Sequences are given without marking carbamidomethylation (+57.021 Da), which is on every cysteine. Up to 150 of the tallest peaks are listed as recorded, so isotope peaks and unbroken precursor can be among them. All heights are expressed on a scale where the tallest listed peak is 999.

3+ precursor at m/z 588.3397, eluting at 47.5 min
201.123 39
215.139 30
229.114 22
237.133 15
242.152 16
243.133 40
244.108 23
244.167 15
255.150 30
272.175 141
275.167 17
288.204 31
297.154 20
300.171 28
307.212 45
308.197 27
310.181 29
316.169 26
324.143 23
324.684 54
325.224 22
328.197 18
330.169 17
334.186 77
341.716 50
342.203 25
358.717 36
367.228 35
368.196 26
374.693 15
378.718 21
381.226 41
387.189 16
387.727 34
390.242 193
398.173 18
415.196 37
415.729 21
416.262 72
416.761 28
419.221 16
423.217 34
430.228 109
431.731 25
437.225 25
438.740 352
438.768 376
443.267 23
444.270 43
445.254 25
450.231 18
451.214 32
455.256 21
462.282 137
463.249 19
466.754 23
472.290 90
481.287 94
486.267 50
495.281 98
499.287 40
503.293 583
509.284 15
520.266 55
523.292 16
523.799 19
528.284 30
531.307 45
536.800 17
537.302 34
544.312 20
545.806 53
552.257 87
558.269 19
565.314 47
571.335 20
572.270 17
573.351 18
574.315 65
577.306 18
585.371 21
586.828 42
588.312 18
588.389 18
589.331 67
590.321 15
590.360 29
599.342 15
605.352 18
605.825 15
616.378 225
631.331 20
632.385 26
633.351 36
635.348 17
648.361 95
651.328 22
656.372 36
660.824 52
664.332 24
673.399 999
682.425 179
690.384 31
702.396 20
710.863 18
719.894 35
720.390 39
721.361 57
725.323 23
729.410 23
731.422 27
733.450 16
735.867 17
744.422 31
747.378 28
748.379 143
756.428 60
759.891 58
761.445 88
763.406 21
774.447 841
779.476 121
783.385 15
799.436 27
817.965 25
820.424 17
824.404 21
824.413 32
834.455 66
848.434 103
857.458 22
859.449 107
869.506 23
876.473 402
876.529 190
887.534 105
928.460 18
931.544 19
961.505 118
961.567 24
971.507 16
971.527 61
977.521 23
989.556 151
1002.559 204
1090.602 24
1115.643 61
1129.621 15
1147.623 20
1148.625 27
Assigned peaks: 288.20 is y2 +LR | 416.26 is y3 +Q | 503.29 is y4 +S | 616.38 is y5 +L | 673.40 is y6 +G | 774.45 is y7 +T | 387.73 is y7(2+) | 887.53 is y8 +I | 444.27 is y8(2+) | 1002.56 is y9 +D | 1115.64 is y10 +L | 719.89 is y12(2+) +HW | 325.22 is b3 +KPV | 462.28 is b4 +H | 648.36 is b5 +W | 324.68 is b5(2+) | 761.45 is b6 +L | 381.23 is b6(2+) | 876.47 is b7 +D | 438.74 is b7(2+) | 989.56 is b8 +I | 495.28 is b8(2+) | 1090.60 is b9 +T | 545.81 is b9(2+) | 1147.62 is b10 +G | 574.32 is b10(2+) | 486.27 is y4-NH3 | 656.37 is y6-NH3 | 328.20 is y6-H2O(2+) | 378.72 is y7-H2O(2+) | 307.21 is b3-H2O | 308.20 is b3-NH3 | 445.25 is b4-NH3 | 631.33 is b5-NH3 | 316.17 is b5-NH3(2+) | 744.42 is b6-NH3 | 859.45 is b7-NH3 | 430.23 is b7-NH3(2+) | 536.80 is b9-H2O(2+) | 1129.62 is b10-H2O | 565.31 is b10-H2O(2+) | 733.45 is a6 | 961.57 is a8 | 201.12 is internal-LS | 215.14 is internal-IT | 237.13 is internal-VH | 242.15 is internal-QL | 272.18 is internal-WL-CO | 300.17 is internal-WL | 324.14 is internal-HW | 334.19 is internal-PVH | 342.20 is internal-LDI | 387.19 is internal-DITG | 415.20 is internal-WLD | 423.22 is internal-VHW | 520.27 is internal-PVHW | 528.28 is internal-WLDI | 552.26 is internal-HWLD | 633.35 is internal-PVHWL | 748.38 is internal-PVHWLD | 720.39 is y12(2+)+i | 1148.63 is b10+i
Rank 1: KPVHWLDITGLSQLR - firm
PTMs: none
Precursor error: +4.7 ppm
Share of listed intensity explained: 64%
Backbone bonds with an ion: 11 of 14

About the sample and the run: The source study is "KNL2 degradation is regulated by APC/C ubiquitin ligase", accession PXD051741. The sample was obtained from Arabidopsis thaliana. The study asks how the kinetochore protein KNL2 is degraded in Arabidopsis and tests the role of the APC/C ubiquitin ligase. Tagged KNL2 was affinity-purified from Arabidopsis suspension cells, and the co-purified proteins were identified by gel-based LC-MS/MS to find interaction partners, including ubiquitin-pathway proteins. The sample: extract: IgG bead affinity purification, in-gel tryptic digest. The digestion used trypsin. MS instrument: maXis.